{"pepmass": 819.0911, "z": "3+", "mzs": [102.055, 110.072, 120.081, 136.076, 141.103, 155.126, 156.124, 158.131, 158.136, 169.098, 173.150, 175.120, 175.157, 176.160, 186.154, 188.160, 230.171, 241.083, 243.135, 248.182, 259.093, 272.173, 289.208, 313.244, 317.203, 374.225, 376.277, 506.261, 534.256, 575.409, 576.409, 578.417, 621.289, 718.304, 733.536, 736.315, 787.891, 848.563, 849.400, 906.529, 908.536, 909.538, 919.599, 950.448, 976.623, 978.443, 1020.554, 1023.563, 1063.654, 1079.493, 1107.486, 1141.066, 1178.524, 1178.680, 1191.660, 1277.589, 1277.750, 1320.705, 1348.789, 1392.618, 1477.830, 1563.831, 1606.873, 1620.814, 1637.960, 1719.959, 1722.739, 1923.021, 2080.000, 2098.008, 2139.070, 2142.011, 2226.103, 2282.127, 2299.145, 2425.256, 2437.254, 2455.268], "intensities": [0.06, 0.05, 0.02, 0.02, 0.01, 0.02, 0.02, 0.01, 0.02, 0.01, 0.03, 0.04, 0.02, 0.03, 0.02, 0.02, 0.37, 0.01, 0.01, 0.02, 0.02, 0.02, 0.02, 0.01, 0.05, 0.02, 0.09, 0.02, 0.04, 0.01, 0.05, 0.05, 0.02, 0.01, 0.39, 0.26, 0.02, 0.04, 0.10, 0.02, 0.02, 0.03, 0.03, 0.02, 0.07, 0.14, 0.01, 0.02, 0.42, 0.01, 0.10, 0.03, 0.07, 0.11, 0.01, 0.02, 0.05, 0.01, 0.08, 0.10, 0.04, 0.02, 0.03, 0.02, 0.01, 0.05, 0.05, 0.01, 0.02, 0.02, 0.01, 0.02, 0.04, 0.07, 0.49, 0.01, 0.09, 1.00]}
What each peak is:
| m/z | ion |
|---|---|
| 376.277 | y(1) +K[TMT6plex] |
| 733.536 | y(2) +K[TMT6plex] |
| 848.563 | y(3) +D |
| 919.599 | y(4) +A |
| 976.623 | y(5) +G |
| 1063.654 | y(6) +S |
| 1178.680 | y(7) +D |
| 1277.750 | y(8) +V |
| 1348.789 | y(9) +A |
| 1477.830 | y(10) +E |
| 1606.873 | y(11) +E |
| 1719.959 | y(12) +L |
| 2139.070 | y(16) |
| 317.203 | b(1) +[TMT6plex]-S |
| 374.225 | b(2) +G |
| 534.256 | b(3) +C[Carbamidomethyl] |
| 621.289 | b(4) +S |
| 736.315 | b(5) +D |
| 849.400 | b(6) +L |
| 978.443 | b(7) +E |
| 1107.486 | b(8) +E |
| 1178.524 | b(9) +A |
| 1277.589 | b(10) +V |
| 1392.618 | b(11) +D |
| 1722.739 | b(15) |
| 2080.000 | b(16) +K[TMT6plex] |
| 718.304 | b(5)-H2O |
| 289.208 | a(1) |
| 506.261 | a(3) |
| 950.448 | a(7) |
| 1079.493 | a(8) |
| 2455.268 | parent |
| 241.083 | internal-EE-H2O |
| 243.135 | internal-LE |
| 259.093 | internal-EE |
| 102.055 | immonium E |
| 230.171 | cleaved tag |
Top hit: [TMT6plex]-SGC[Carbamidomethyl]SDLEEAVDSGADK[TMT6plex]K[TMT6plex] (confident)
Modified residues: a TMT 6/10/11-plex tag on the N-terminus, carbamidomethylation on C3, a TMT 6/10/11-plex tag on K16 and a TMT 6/10/11-plex tag on K17; Share of listed intensity explained: 73%; Cleavages seen: 16 of 16; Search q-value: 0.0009; From protein: Golgi-specific brefeldin A-resistance guanine nucleotide exchange factor 1 (GBF1, Q92538); Position in protein: 660-676; Measured neutral mass: 2454.251 Da; Residues the ladder does not order: none

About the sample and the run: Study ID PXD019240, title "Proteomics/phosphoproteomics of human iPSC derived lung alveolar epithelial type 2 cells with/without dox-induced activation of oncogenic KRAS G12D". Sample: Homo sapiens. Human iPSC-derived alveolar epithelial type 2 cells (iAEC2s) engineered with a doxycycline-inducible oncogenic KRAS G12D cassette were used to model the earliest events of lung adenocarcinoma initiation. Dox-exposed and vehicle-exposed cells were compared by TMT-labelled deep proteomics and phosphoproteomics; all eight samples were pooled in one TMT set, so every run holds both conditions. Sample conditions: strain: iPSC line with NKX2-1 GFP and SFTPC tdTomato reporters; material: iPSC-derived alveolar epithelial type 2 cells; genotype: doxycycline-inducible KRAS G12D in AAVS1; extract: whole proteome; tmt mix: doxycycline vs vehicle. The enzyme used for digestion was trypsin. Run on Q Exactive HF-X. The peak lists were processed by MaxQuant, which moves fragments of known charge to their 1+ m/z.